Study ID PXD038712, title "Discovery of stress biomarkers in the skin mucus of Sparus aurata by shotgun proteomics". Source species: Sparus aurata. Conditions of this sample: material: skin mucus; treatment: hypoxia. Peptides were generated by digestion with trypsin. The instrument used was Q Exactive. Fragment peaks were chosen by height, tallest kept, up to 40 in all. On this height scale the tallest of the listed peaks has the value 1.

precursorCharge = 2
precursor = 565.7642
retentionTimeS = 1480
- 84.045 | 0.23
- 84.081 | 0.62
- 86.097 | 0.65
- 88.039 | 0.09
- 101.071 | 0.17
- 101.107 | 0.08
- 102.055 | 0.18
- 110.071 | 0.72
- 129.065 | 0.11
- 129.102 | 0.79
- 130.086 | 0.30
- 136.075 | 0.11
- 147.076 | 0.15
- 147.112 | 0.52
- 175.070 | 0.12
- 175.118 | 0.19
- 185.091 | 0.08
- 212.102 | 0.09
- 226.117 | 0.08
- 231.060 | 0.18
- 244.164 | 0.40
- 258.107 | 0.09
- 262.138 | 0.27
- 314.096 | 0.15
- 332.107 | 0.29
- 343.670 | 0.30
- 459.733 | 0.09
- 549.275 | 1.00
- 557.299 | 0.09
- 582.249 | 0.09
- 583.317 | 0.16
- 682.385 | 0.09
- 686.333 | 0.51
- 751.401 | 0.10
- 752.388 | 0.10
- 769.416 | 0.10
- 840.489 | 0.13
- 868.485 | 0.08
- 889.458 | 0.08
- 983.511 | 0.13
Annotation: [(175.118, "y1 +R"), (549.275, "y4 +PNY"), (686.333, "y5 +H"), (343.670, "y5^2+"), (231.060, "b2 +DD"), (332.107, "b3 +T"), (582.249, "b5 +IH"), (314.096, "b3-H2O"), (88.039, "a1"), (212.102, "int PN"), (86.097, "immonium L/I"), (110.071, "immonium H"), (136.075, "immonium Y")]
Sequence: DDTIHPNYR
Confidence: 99%
Molecular formula: C48H71N15O17 | Monoisotopic mass: 1129.5152 Da | Precursor mass error: -1.2 ppm | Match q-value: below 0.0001 | Protein: Calpastatin (cast, A0A671UB59) | Protein's organism: Sparus aurata | Observed mass: 1129.514 Da | Residues the ladder does not order: P6-Y8